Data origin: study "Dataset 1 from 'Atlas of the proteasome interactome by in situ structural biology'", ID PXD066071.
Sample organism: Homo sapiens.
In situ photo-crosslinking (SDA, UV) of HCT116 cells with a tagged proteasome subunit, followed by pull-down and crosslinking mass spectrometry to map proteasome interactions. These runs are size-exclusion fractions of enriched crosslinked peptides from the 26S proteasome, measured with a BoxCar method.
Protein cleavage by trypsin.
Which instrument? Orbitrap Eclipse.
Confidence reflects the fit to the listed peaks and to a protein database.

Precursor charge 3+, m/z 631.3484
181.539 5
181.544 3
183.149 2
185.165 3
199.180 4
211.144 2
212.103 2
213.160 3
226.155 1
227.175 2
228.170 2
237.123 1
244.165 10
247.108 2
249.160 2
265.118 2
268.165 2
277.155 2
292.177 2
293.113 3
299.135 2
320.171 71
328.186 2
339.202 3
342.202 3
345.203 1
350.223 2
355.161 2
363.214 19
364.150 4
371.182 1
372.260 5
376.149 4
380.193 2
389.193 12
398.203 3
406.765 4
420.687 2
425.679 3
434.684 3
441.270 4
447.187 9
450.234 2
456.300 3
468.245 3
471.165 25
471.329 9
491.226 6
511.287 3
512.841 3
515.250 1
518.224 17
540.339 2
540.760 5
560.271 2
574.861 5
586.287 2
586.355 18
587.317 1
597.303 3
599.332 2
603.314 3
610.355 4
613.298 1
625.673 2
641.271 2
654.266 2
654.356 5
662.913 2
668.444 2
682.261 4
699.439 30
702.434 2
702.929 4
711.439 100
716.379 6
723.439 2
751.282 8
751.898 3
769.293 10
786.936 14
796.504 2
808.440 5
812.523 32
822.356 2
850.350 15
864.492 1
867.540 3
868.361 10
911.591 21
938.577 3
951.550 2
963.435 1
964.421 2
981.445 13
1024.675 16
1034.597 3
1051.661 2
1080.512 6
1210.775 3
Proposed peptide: RYC(+47.98)PNSVLVIIDVKPK
Confidence in the match: fairly high, 90%
Mods: trioxidation on C3 | Elemental formula: C84H142N22O25S | Calculated mass: 1891.0237 Da | Share of listed intensity explained: 75% | Source protein: 26S proteasome non-ATPase regulatory subunit 7 (PSMD7, P51665) | Observed mass: 1891.023 Da | Residues whose order the peaks leave open: R1-Y2, P15-K16
Fragment annotation: y2 at 244.17 | y3 at 372.26 | y4 at 471.33 | y5 at 586.36 | y6 at 699.44 | y6^2+ at 350.22 | y7 at 812.52 | y7^2+ at 406.77 | y8 at 911.59 | y8^2+ at 456.30 | y9 at 1024.68 | y9^2+ at 512.84 | y11 at 1210.78 | y12^2+ at 662.91 | y13^2+ at 711.44 | y14^2+ at 786.94 | b2 at 320.17 | b3 at 471.17 | b5 at 682.26 | b6 at 769.29 | b7 at 868.36 | b7^2+ at 434.68 | b8 at 981.45 | b8^2+ at 491.23 | b9 at 1080.51 | b9^2+ at 540.76 | b10^2+ at 597.30 | y2-18 at 226.16 | y13-18^2+ at 702.43 | y13-17^2+ at 702.93 | b6-18 at 751.28 | b7-18 at 850.35 | b7-18^2+ at 425.68 | b8-18 at 963.44 | b8-17 at 964.42 | a2 at 292.18 | a5 at 654.27 | parent-17^3+ at 625.67 | internal VL-28 at 185.17 | internal II-28 at 199.18 | internal PN at 212.10 | internal VL at 213.16 | internal II at 227.18 | internal VK at 228.17 | internal PNS at 299.14 | internal IDV at 328.19 | internal IID at 342.20 | internal PNSV at 398.20 | internal VIID at 441.27 | internal PNSVL at 511.29 | internal PNSVLV at 610.36